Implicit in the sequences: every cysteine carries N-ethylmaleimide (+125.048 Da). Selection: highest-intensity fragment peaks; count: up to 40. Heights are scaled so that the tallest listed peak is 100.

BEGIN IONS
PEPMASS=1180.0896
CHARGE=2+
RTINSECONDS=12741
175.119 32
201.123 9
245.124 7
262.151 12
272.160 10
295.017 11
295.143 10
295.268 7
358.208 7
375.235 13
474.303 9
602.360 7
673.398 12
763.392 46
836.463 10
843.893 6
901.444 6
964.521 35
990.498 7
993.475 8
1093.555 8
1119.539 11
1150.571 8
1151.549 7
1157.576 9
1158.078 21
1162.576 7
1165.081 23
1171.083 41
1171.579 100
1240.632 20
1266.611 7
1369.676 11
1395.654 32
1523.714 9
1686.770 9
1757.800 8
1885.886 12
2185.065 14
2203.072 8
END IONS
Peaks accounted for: 175.12 is y1 +R; 262.15 is y2 +S; 375.24 is y3 +L; 474.30 is y4 +V; 602.36 is y5 +Q; 673.40 is y6 +A; 836.46 is y7 +Y; 964.52 is y8 +Q; 1093.56 is y9 +E; 1240.63 is y10 +F; 1369.68 is y11 +E; 763.39 is y12++ +R; 901.44 is y14++ +FE; 201.12 is b2 +SI; 272.16 is b3 +A; 990.50 is b9; 1119.54 is b10 +E; 1266.61 is b11 +F; 1395.65 is b12 +E; 1523.71 is b13 +Q; 1686.77 is b14 +Y; 843.89 is b14++; 1757.80 is b15 +A; 1885.89 is b16 +Q; 2185.07 is b19 +VLS; 245.12 is y2-NH3; 358.21 is y3-NH3; 1171.08 is parent-H2O++; 1171.58 is parent-NH3++
Best match: SIAANTFEREFEQYAQVLSR
Reliability: almost certain
Other contenders: none close
Cleavages seen: 15 of 19
Source protein: Tubulin-specific chaperone D (Tbcd, Q9VQ78)
Organism: Drosophila melanogaster

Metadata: Taxonomy: Drosophila melanogaster. Conditions of this sample: strain: S2R+; material: cells; genotype: control knockdown (lacZ dsRNA). The proteins had been digested by trypsin. Peptides were fragmented with HCD and the spectra were recorded on Q Exactive Plus.